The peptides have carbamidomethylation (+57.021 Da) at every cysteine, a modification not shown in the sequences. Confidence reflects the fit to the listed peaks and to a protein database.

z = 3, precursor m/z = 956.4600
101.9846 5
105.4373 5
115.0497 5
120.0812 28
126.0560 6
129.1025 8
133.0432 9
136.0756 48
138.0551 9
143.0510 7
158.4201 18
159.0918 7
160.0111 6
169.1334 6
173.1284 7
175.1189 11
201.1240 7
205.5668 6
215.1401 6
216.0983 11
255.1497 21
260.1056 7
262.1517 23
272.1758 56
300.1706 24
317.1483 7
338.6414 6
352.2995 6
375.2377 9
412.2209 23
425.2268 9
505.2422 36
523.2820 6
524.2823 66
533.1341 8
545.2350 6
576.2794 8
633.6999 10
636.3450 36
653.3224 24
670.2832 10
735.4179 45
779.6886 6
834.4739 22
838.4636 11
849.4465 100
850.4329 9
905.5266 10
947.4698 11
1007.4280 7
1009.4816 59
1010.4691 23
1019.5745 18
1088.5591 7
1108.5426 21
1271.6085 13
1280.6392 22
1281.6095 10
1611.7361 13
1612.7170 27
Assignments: y1 +R (175.1189), y2 +S (262.1517), y3 +L (375.2377), y5 +NF (636.3450), y6 +V (735.4179), y7 +V (834.4739), y8 +A (905.5266), y9 +N (1019.5745), y11 +CT (1280.6392), y14 +SDE (1611.7361), immonium F (120.0812), immonium C(cam) (133.0432), immonium W (159.0918)
Assignment: ECNVLQGRWLSDECTNAVVNFLSR
Conf.: probable
Chemical formula: C121H191N37O40S2
Error: +3.2 ppm
Matched intensity: 24%
Bonds covered: 10 of 23
Source protein: Enoyl-CoA delta isomerase 2 (ECI2, O75521)
Residues: 367-390
Species: Homo sapiens
Stretches of unproven order: E1-L10, S11-E13, C14-T15, N20-F21

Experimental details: Sample species: Homo sapiens. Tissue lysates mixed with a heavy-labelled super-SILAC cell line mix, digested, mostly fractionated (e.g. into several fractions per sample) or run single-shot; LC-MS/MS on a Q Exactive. The spectra were recorded with HCD fragmentation.